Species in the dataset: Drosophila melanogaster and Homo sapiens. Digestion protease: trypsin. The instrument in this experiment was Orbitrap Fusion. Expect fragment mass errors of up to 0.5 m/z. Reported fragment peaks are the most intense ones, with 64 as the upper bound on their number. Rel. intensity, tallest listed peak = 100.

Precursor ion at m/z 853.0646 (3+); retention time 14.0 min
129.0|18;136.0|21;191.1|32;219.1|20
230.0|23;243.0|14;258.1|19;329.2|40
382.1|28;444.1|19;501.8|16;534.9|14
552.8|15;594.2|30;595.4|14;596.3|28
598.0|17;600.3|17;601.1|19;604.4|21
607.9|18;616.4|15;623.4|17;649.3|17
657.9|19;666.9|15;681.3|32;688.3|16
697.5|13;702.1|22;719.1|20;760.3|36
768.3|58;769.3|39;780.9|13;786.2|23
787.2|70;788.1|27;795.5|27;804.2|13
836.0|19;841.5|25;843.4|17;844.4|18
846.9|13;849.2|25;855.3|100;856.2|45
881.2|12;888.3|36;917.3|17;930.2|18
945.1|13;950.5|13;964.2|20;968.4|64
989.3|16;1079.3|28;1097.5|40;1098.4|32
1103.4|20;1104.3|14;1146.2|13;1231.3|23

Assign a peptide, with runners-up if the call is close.
ADTRDEVTTNQTQEISSSSSSSVK [99%]

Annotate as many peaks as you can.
[(594.2, "y6"), (681.3, "y7"), (768.3, "y8"), (855.3, "y9"), (968.4, "y10"), (1097.5, "y11"), (444.1, "b4"), (688.3, "b6"), (787.2, "b7"), (888.3, "b8"), (989.3, "b9"), (1103.4, "b10"), (1231.3, "b11"), (616.4, "b11²⁺"), (666.9, "b12²⁺"), (795.5, "b14²⁺"), (129.0, "y1-H2O"), (657.9, "b12-H2O²⁺"), (788.1, "b7 M+1"), (856.2, "y9 M+1"), (1098.4, "y11 M+1"), (1104.3, "b10 M+1")]

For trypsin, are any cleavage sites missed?
Yes: after R4 (1 in all).

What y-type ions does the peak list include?
y6, y7, y8, y9, y10 and y11.